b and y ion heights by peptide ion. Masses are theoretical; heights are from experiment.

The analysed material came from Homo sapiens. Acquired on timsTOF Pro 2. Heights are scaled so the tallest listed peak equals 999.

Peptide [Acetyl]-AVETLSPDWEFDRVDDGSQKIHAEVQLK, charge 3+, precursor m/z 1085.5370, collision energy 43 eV
342.166 454 b3
443.214 125 b4
556.298 136 b5
597.354 999 y10^2
643.330 261 b6
669.380 500 y12^2
937.547 136 y8
1200.601 340 y20^2
1306.641 704 y22^2
1350.157 318 y23^2
1406.699 261 y24^2

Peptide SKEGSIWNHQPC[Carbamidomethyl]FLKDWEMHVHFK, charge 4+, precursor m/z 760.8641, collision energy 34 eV
294.181 714 y2
345.177 892 b3
402.198 178 b4
431.240 999 y3
489.230 928 b5
520.251 928 b9^2
530.309 178 y4
557.269 392 y8^2
584.281 963 b10^2
602.314 785 b6
667.367 410 y5
678.830 410 y10^2
788.394 214 b7
798.408 214 y6
842.899 428 b14^2
937.447 660 y14^2
964.460 839 b16^2
1039.496 392 b9
1057.499 178 b17^2
1113.530 999 y8
1127.028 839 y17^2
1167.554 392 b10
1187.541 178 b19^2
1228.557 196 y9
1356.652 196 y10
1469.736 731 y11

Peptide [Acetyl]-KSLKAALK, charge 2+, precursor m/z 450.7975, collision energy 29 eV
258.145 134 b2
260.197 239 y2
402.271 469 y4
530.366 488 y5
641.398 258 b6
643.450 268 y6
730.482 999 y7

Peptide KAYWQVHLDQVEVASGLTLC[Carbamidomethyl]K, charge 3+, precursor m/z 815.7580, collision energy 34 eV
200.139 730 b2
307.143 628 y2
363.203 295 b3
420.228 640 y3
457.238 833 b7^2
513.780 692 b8^2
521.275 320 y4
549.282 128 b4
571.293 615 b9^2
634.359 628 y5
635.322 692 b10^2
652.848 141 y12^2
677.341 640 b5
684.857 461 b11^2
691.381 295 y6
749.378 999 b12^2
776.409 525 b6
778.413 615 y7
798.912 692 b13^2
834.431 269 b14^2
835.433 743 y15^2
849.450 500 y8
877.947 922 b15^2
884.967 461 y16^2
948.518 538 y9
948.996 435 y17^2
1026.552 512 b8
1070.065 525 b19^2
1077.561 577 y10
1123.567 461 y19^2
1141.579 282 b9
1159.086 141 y20^2
1176.629 256 y11
1269.637 333 b10
1368.706 154 b11

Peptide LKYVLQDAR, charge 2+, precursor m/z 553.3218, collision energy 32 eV
242.186 275 b2
246.156 494 y2
361.183 331 y3
405.250 275 b3
489.242 408 y4
504.318 321 b4
602.326 933 y5
617.402 194 b5
701.394 367 y6
860.488 127 b7
864.457 999 y7
992.552 66 y8

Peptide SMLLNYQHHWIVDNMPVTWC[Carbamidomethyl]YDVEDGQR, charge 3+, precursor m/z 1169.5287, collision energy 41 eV
360.199 293 y3
559.291 160 b5
655.809 306 b10^2
703.337 373 y6
722.354 320 b6
818.364 146 y7
819.398 173 b13^2
876.420 999 b14^2
935.398 639 y15^2
941.940 346 b15^2
981.427 360 y8
1040.001 519 b17^2
1042.446 133 y17^2
1141.458 133 y9
1327.537 320 y10
1345.111 133 b21^2
1402.625 280 b22^2
1428.585 160 y11
1574.193 160 b25^2